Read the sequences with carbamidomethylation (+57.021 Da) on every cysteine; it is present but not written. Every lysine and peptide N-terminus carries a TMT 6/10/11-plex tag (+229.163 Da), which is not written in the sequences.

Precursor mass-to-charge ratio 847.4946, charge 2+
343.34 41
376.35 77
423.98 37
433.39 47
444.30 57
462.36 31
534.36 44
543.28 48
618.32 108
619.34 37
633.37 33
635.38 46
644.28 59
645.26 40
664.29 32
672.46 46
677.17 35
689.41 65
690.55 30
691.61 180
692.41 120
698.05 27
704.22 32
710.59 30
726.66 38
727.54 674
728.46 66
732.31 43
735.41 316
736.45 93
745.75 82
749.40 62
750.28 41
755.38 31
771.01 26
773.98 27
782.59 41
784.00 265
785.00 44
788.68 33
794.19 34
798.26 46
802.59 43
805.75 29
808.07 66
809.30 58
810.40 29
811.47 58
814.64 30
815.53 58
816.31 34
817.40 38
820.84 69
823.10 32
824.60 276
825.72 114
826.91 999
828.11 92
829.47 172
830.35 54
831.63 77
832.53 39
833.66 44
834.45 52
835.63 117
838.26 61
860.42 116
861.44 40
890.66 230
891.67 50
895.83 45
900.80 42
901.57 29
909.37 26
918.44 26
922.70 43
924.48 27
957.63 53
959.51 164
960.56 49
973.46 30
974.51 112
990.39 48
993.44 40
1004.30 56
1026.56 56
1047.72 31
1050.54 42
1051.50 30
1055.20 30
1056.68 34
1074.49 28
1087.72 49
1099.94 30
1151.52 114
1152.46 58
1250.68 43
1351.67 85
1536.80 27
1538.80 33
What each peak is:
y4: 735.41
b7: 959.51
b6: 860.42
y8: 1151.52
y4+i: 736.45
y10: 1351.67
y1: 376.35
b4: 644.28
y8+i: 1152.46
b2: 444.30
y5: 834.45
b7+i: 960.56
b3: 543.28
y9: 1250.68
y7: 1050.54
b1: 343.34
b6+i: 861.44
y5-NH3: 817.40
b8: 1056.68
y7+i: 1051.50
Ranked matches:
- ITVTSEVPFS[Formyl]K (prob. 0.40)

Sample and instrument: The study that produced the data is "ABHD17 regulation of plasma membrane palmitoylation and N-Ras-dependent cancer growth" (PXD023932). Organism of origin: Homo sapiens. Recorded for this sample: strain: OCI-AML3; material: cells. The proteins were cleaved with trypsin. Precursor fragmentation: CID. Fragment masses are of low resolution, good to about 0.5 m/z.